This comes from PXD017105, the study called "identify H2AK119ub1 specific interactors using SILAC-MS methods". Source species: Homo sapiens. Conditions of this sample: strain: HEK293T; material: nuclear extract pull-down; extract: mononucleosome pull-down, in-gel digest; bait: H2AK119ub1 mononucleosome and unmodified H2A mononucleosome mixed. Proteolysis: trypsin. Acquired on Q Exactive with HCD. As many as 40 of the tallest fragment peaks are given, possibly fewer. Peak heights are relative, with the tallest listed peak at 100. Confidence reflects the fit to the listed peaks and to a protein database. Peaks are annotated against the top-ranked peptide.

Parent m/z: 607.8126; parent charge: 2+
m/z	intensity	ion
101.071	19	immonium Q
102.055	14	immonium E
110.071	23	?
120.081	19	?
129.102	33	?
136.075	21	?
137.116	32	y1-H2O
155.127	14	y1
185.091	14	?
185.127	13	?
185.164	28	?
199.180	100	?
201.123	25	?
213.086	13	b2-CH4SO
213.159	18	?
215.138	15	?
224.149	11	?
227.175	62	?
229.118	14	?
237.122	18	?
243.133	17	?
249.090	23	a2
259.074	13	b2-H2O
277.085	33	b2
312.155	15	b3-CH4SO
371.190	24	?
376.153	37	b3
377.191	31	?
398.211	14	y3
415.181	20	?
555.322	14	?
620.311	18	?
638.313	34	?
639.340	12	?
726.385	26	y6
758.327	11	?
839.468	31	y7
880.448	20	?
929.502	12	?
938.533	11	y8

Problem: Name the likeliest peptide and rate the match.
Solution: M[Oxidation]EVISLQNEK[Label:13C(6)15N(2)]
Assignment confidence: 99%